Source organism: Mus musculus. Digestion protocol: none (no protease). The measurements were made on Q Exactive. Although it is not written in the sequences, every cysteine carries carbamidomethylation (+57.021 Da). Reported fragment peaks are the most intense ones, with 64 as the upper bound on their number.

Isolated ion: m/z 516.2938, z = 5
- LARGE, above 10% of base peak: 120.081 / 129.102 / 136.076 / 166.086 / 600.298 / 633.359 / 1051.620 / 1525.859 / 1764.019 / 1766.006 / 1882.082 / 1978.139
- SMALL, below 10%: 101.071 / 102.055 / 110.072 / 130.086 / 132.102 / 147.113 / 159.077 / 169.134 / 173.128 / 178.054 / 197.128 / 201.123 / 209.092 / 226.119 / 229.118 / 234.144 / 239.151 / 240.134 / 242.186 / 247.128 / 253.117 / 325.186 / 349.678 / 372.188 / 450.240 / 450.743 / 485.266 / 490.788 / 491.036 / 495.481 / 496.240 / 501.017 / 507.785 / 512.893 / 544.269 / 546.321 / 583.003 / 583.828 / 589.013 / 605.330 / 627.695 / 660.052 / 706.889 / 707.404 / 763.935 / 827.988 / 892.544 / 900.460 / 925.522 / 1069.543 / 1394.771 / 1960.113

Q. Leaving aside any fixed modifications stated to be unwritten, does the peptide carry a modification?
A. No, nothing to report.

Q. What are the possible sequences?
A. NKELDPVQKLFVDKIREYKSK
Estimated confidence: 0.99
Could also be: none close

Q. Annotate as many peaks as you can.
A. 1978.139 = y16, 129.102 = y1-H2O, 120.081 = immonium F, 1764.019 = y14-H2O, 1525.859 = y12, 600.298 = b5, 1051.620 = y8, 136.076 = immonium Y, 633.359 = y10++, 1960.113 = y16-H2O, 169.134 = int. PV-CO, 372.188 = b3, 706.889 = y11++, 1394.771 = b12-NH3, 226.119 = b2-NH3, 197.128 = int. PV, 101.071 = immonium Q, 234.144 = y2, 485.266 = b4, 242.186 = int. KL, 627.695 = y15+++, 583.828 = y9++, 660.052 = y16+++, 147.113 = y1, 102.055 = immonium E, 201.123 = int. LD-CO, 229.118 = int. LD, 130.086 = y1-NH3, 512.893 = p-NH3^5, 325.186 = int. PVQ

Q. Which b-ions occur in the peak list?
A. b3, b4 and b5.